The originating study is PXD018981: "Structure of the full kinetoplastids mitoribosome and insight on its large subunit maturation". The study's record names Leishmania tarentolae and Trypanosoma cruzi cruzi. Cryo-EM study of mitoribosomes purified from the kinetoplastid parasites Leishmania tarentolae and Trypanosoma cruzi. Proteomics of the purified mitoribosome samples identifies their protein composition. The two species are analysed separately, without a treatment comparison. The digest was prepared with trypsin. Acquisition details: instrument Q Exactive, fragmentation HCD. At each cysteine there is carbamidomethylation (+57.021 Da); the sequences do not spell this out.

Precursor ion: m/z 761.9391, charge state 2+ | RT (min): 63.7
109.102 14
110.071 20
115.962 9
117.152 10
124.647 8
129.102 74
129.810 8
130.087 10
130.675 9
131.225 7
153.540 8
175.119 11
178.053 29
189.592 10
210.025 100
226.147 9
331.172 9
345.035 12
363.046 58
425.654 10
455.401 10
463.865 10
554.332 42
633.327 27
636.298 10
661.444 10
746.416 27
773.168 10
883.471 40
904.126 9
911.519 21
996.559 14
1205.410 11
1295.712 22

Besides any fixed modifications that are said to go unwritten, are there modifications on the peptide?
No, none.

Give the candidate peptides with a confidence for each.
VKGELLHLTQQTR (98%)

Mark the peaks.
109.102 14 ?
110.071 20 Imm-H
115.962 9 ?
117.152 10 ?
124.647 8 ?
129.102 74 ?
129.810 8 ?
130.087 10 ?
130.675 9 ?
131.225 7 ?
153.540 8 ?
175.119 11 y1
178.053 29 ?
189.592 10 ?
210.025 100 ?
226.147 9 ?
331.172 9 ?
345.035 12 ?
363.046 58 ?
425.654 10 ?
455.401 10 ?
463.865 10 ?
554.332 42 ?
633.327 27 y5
636.298 10 ?
661.444 10 ?
746.416 27 y6
773.168 10 ?
883.471 40 y7
904.126 9 ?
911.519 21 ?
996.559 14 y8
1205.410 11 ?
1295.712 22 y11

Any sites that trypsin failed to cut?
1 altogether: after K2.

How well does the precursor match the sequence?
Taking 761.9386 as the calculated m/z, the error equals +0.6 ppm.

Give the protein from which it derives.
Uncharacterized protein (LtaPh_1912651, A0A640KEC3, Leishmania tarentolae), residues 103 to 115.

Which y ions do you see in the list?
y1, y5, y6, y7, y8 and y11.